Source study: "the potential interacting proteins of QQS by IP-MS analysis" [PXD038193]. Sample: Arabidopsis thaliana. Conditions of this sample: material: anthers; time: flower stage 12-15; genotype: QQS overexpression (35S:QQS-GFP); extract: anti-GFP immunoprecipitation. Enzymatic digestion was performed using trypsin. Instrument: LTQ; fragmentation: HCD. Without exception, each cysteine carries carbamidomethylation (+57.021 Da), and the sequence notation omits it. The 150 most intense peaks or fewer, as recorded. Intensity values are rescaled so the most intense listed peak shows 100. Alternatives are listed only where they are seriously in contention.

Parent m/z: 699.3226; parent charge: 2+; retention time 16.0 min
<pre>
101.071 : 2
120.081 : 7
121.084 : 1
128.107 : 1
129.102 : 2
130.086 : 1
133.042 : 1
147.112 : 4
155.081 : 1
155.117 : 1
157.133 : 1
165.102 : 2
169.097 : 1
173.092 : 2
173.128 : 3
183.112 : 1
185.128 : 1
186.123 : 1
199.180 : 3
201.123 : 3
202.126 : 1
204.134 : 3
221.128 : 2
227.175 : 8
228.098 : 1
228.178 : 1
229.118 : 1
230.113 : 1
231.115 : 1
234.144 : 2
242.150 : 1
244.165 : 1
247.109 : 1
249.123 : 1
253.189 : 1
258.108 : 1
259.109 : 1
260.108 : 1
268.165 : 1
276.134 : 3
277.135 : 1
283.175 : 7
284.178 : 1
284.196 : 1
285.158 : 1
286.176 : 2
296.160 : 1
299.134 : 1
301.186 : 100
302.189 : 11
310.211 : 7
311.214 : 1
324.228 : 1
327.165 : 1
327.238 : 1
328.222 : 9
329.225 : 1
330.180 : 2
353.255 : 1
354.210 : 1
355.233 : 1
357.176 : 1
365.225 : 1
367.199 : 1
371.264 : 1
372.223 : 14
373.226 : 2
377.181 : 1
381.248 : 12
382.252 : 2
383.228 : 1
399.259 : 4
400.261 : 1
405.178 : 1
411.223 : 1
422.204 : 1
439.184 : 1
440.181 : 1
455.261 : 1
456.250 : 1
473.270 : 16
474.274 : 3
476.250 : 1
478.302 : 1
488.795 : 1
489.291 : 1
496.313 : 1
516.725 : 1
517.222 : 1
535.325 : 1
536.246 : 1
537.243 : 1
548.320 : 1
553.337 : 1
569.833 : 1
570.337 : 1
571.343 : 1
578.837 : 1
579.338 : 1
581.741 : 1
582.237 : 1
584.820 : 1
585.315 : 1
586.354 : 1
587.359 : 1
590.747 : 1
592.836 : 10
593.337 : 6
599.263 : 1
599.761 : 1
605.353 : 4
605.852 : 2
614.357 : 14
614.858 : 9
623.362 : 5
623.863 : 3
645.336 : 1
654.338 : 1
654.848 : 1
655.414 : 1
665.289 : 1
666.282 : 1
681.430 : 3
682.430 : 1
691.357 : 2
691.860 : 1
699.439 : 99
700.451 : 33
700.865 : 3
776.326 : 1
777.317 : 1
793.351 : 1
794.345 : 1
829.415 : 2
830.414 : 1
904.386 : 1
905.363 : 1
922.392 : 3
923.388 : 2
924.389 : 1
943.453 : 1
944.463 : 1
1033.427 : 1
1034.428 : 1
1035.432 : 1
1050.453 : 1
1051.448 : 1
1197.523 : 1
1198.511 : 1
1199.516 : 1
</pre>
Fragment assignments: 147.112: y1+; 234.144: y2+; 422.204: y4+; 536.246: y5+; 665.289: y6+; 793.351: y7+; 922.392: y8+; 1050.453: y9+; 1197.523: y10+; 599.263: y10++; 201.123: b2+; 476.250: b4+; 129.102: y1-H2O+; 130.086: y1-NH3+; 405.178: y4-NH3+; 776.326: y7-NH3+; 904.386: y8-H2O+; 905.363: y8-NH3+; 1033.427: y9-NH3+; 516.725: y9-H2O++; 517.222: y9-NH3++; 590.747: y10-NH3++; 183.112: b2-H2O+; 330.180: b3-H2O+; 173.128: a2+; 101.071: immonium Q; 120.081: immonium F; 121.084: immonium F iso1; 202.126: b2+ iso1; 599.761: y10++ iso1; 923.388: y8+ iso1; 924.389: y8+ iso2; 1034.428: y9-NH3+ iso1; 1035.432: y9-NH3+ iso2; 1051.448: y9+ iso1
Proposed peptide: VTFQEQENGMSK, good, 90%
Mods: none | Monoisotopic mass: 1396.6293 Da | Intensity explained: 10% | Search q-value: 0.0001 | Order not shown by the fragments: V1-T2, G9-M10